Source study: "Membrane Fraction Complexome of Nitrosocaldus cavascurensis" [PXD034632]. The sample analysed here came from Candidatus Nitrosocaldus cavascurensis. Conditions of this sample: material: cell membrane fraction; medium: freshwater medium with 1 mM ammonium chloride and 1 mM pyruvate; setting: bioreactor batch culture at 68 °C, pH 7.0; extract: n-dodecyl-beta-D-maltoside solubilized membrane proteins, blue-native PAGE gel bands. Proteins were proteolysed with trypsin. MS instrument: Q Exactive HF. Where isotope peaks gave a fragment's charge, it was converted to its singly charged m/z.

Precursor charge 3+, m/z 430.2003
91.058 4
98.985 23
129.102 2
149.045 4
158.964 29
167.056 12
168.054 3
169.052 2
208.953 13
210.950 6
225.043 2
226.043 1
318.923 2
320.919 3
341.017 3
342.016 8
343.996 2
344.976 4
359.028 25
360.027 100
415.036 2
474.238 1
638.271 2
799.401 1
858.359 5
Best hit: C[Carbamidomethyl]KHPDLPM[Oxidation]M[Oxidation]K (tentative, 60%); or something unlisted (tentative, 40%)
Precursor neutral mass: 1287.579 Da
Fragment ions:
- y(1)-H2O+, 129.102
- y(4)-CH4SO+, 474.238
- b(5)+, 638.271
- y(7)-CH4SO+, 799.401